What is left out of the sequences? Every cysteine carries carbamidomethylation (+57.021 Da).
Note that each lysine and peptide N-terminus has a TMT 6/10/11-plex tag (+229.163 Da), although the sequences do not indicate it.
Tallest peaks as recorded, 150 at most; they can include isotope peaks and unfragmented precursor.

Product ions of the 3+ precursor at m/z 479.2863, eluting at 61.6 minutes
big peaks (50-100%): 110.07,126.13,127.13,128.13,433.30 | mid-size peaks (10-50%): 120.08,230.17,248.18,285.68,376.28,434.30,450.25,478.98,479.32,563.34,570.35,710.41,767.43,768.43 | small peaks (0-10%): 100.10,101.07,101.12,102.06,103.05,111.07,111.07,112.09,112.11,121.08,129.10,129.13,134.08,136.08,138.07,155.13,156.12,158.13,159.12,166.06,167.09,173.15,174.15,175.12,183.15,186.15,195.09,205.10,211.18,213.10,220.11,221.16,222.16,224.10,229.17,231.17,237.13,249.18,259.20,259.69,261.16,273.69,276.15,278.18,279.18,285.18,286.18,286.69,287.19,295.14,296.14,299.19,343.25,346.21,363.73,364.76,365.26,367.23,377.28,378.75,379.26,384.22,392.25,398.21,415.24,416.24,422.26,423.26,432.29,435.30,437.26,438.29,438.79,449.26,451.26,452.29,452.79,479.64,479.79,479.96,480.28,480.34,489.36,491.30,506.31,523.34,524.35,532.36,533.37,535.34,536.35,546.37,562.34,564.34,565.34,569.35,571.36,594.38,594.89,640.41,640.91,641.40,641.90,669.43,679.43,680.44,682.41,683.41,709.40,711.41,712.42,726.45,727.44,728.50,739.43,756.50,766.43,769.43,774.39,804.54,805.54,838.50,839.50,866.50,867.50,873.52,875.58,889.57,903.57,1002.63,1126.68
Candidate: GYIFGVHGK
Certainty: 0.99
Formula: C63[13C]8H108N14[15N]2O15; Theoretical neutral mass: 1434.8389 Da; Explained intensity: 78%; Bond coverage: 8 of 8; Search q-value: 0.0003
Peaks accounted for:
| m/z | ion |
|---|---|
| 110.07 | imm(H) |
| 111.07 | imm(H) M+1 |
| 120.08 | imm(F) |
| 121.08 | imm(F) M+1 |
| 126.13 | tag reporter |
| 127.13 | tag reporter |
| 128.13 | tag reporter |
| 129.13 | tag reporter |
| 136.08 | imm(Y) |
| 167.09 | HG-CO internal |
| 195.09 | HG internal |
| 205.10 | FG internal |
| 230.17 | intact tag |
| 231.17 | intact tag M+1 |
| 237.13 | VH internal |
| 259.20 | a1 |
| 261.16 | IF internal |
| 285.68 | y3(2+) |
| 286.18 | y3(2+) M+1 |
| 286.69 | y3(2+) M+2 |
| 287.19 | b1 |
| 363.73 | y5(2+) |
| 376.28 | y1 |
| 377.28 | y1 M+1 |
| 422.26 | a2 |
| 423.26 | a2 M+1 |
| 433.30 | y2 |
| 434.30 | y2 M+1 |
| 435.30 | y2 M+2 |
| 437.26 | y6(2+) |
| 450.25 | b2 |
| 451.26 | b2 M+1 |
| 535.34 | a3 |
| 536.35 | a3 M+1 |
| 563.34 | b3 |
| 564.34 | b3 M+1 |
| 565.34 | b3 M+2 |
| 570.35 | y3 |
| 571.36 | y3 M+1 |
| 669.43 | y4 |
| 682.41 | a4 |
| 683.41 | a4 M+1 |
| 710.41 | b4 |
| 711.41 | b4 M+1 |
| 726.45 | y5 |
| 739.43 | a5 |
| 767.43 | b5 |
| 768.43 | b5 M+1 |
| 769.43 | b5 M+2 |
| 838.50 | a6 |
| 839.50 | a6 M+1 |
| 866.50 | b6 |
| 867.50 | b6 M+1 |
| 873.52 | y6 |

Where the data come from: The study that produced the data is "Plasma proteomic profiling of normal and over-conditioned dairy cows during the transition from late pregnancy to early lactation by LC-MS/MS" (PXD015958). Biological source: Bos taurus. Recorded for this sample: strain: Holstein; material: blood plasma. The digest was prepared with trypsin. Analysis was carried out on Q Exactive Plus.